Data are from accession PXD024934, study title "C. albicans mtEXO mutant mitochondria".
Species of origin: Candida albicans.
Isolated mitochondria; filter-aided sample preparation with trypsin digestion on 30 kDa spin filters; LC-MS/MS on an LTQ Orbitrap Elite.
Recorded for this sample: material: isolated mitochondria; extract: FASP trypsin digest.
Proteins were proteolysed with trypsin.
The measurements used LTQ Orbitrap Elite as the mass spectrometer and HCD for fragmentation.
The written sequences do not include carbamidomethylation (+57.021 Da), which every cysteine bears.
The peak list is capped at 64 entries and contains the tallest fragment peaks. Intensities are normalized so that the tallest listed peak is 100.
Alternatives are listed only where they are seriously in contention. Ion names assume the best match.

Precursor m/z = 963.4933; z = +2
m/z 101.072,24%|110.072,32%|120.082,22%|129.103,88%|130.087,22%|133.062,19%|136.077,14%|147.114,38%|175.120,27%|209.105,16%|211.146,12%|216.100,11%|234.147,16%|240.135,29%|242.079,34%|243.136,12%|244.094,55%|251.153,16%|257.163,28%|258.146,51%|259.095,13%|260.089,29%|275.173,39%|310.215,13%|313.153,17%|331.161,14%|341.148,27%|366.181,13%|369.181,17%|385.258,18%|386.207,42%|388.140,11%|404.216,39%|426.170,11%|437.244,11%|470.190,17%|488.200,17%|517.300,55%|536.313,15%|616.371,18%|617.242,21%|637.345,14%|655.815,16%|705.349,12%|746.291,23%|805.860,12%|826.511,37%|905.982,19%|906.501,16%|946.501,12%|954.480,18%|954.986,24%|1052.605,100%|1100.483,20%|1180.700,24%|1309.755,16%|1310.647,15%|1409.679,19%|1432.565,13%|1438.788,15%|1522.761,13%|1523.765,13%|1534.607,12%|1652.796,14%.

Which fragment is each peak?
[(147.114, "y1"), (275.173, "y2"), (404.216, "y3"), (517.300, "y4"), (616.371, "y5"), (826.511, "y7"), (1052.605, "y9"), (1180.700, "y10"), (1309.755, "y11"), (1438.788, "y12"), (905.982, "y16++"), (260.089, "b3"), (488.200, "b5"), (617.242, "b6"), (746.291, "b7"), (1100.483, "b10"), (655.815, "b12++"), (1409.679, "b13"), (705.349, "b13++"), (1522.761, "b14"), (129.103, "y1-H2O"), (130.087, "y1-NH3"), (257.163, "y2-H2O"), (258.146, "y2-NH3"), (386.207, "y3-H2O"), (242.079, "b3-H2O"), (341.148, "b4-H2O"), (470.190, "b5-H2O"), (954.480, "p-H2O++"), (954.986, "p-NH3++"), (211.146, "int PL"), (243.136, "int IE"), (259.095, "int EE"), (310.215, "int PLV"), (388.140, "int EEE"), (437.244, "int PEPL"), (536.313, "int PEPLV"), (101.072, "Imm-Q"), (1523.765, "b14 13C")]

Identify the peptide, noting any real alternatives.
N(+0.98)GSVEEEKPEPLVIEQK
Reliability: almost certain
Close rivals: none

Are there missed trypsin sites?
None.

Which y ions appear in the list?
y1, y2, y3, y4, y5, y7, y9, y10, y11, y12 and y16.

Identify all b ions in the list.
b3, b5, b6, b7, b10, b12, b13 and b14.

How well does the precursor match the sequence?
The m/z should be 963.4888 in theory, so the error is +4.7 ppm.